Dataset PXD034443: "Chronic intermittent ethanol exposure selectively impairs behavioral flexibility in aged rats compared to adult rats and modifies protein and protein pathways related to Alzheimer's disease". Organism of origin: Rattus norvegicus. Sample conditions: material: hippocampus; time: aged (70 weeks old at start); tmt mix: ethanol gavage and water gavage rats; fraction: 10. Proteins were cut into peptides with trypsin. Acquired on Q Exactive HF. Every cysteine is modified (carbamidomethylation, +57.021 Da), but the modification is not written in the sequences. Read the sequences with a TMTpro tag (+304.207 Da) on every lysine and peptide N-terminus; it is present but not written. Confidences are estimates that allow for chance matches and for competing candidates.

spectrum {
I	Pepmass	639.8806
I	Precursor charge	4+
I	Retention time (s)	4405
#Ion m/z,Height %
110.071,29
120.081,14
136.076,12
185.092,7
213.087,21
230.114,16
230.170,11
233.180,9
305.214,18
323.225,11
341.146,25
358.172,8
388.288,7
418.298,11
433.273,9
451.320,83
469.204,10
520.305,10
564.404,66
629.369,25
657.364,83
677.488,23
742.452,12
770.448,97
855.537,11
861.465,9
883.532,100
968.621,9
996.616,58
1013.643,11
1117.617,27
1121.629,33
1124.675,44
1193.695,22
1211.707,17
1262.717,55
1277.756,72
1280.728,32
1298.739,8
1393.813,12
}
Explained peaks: 451.32 (y(1)) | 564.40 (y(2)) | 677.49 (y(3)) | 433.27 (b(1)) | 520.31 (b(2)) | 657.36 (b(3)) | 770.45 (b(4)) | 883.53 (b(5)) | 996.62 (b(6)) | 1124.68 (b(7)) | 1211.71 (b(8)) | 1298.74 (b(9)) | 1193.70 (b(8)-H2O) | 1280.73 (b(9)-H2O) | 1393.81 (b(10)-H2O) | 629.37 (a(3)) | 742.45 (a(4)) | 855.54 (a(5)) | 968.62 (a(6)) | 185.09 (int. PD-CO) | 213.09 (int. PD) | 341.15 (int. PDQ) | 469.20 (int. PDQQ) | 110.07 (Imm-H) | 305.21 (cleaved tag)
Proposed peptide: QSHLLLQSSLPDQQLLK, confident
Modifications: only the fixed ones
Molecular formula: C102[13C]14H196N26[15N]4O33
Calculated monoisotopic mass: 2555.4932 Da
Matched intensity: 73%
Backbone bonds with an ion: 12 of 16
Measured neutral mass: 2555.493 Da
Order not fixed by the main ion series: L10-Q14